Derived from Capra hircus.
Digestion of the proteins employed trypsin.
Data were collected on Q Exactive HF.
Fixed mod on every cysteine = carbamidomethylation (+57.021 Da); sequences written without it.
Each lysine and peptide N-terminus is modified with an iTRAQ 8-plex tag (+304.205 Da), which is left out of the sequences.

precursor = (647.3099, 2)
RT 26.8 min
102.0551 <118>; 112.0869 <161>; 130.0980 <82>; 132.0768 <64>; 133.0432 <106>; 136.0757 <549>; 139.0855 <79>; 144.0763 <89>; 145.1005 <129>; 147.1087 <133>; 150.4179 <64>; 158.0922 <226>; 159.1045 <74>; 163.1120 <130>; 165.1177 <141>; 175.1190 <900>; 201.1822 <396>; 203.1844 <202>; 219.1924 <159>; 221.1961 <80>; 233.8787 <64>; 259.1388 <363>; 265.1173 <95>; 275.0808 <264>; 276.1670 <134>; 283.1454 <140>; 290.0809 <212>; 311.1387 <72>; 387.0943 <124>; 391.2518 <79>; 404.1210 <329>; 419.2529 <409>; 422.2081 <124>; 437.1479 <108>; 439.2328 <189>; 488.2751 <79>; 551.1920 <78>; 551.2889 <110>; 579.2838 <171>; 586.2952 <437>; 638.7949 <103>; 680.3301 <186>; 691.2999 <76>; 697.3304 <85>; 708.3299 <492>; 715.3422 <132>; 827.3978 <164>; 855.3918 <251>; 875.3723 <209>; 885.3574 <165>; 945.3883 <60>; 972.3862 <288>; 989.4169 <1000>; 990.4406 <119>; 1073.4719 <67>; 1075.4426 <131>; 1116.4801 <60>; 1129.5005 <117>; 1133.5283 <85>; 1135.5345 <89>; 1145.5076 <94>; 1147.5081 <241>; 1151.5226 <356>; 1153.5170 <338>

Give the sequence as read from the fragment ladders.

With a charge of 2+, the precursor at m/z 647.3099 amounts to 1292.605 Da as a neutral molecule.

The y series goes from the C-terminus, and its starting value is water plus a proton (19.018):
y1 175.1190: +156.1012 = R
y2 276.1670: +101.0480 = T
y3 439.2328: +163.0658 = Y
y4 586.2952: +147.0624 = F
y5 715.3422: +129.0470 = E
y6 875.3723: +160.0301 = C(+57.02)
Going from the last y ion to the whole peptide (MH+): 418.24 = N with the terminal +304.21

b ladder as read from the N-terminus, with a proton (1.007) as the base:
b1 419.2529: +418.2456 = N with the terminal +304.21
b2 579.2838: +160.0309 = C(+57.02)
b3 708.3299: +129.0461 = E
b4 855.3918: +147.0619 = F
What remains between the final b ion and the whole peptide (MH+, less water)? 420.21 = a gap, left open

Spectrum assigned to NCEFYTR (calc. 1292.613 Da).

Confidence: 0.99
Ion assignments:
175.1190	y1
276.1670	y2
439.2328	y3
586.2952	y4
715.3422	y5
875.3723	y6
419.2529	b1
579.2838	b2
708.3299	b3
855.3918	b4
158.0922	y1-NH3
259.1388	y2-NH3
422.2081	y3-NH3
697.3304	y5-H2O
691.2999	b3-NH3
551.2889	a2
680.3301	a3
827.3978	a4
638.7949	parent-NH3++
265.1173	internal-YT
283.1454	internal-FY-CO
290.0809	internal-CE
311.1387	internal-FY
437.1479	internal-CEF
102.0551	immonium E
112.0869	immonium R-NH3
133.0432	immonium C(cam)
136.0757	immonium Y